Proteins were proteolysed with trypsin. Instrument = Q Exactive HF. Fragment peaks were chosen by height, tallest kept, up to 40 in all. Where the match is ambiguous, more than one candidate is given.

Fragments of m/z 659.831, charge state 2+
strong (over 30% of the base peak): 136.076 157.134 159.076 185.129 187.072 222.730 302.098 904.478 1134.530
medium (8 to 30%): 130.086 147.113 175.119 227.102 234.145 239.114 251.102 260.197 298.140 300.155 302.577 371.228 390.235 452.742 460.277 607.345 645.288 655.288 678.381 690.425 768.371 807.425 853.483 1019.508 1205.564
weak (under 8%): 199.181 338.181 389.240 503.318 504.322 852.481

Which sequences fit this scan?
1. LADDPEAFAELK, 99%

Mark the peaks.
130.086 = y1-NH3, 147.113 = y1, 157.134 = a2, 159.076 = int(AD-CO), 185.129 = b2, 187.072 = int(AD), 227.102 = int(PE), 260.197 = y2, 298.140 = int(PEA), 300.155 = b3, 302.098 = int(ADD), 371.228 = y3-H2O, 389.240 = y3, 452.742 = y8²⁺, 460.277 = y4, 607.345 = y5, 645.288 = int(PEAFAE), 678.381 = y6, 807.425 = y7, 904.478 = y8, 1019.508 = y9, 1134.530 = y10, 1205.564 = y11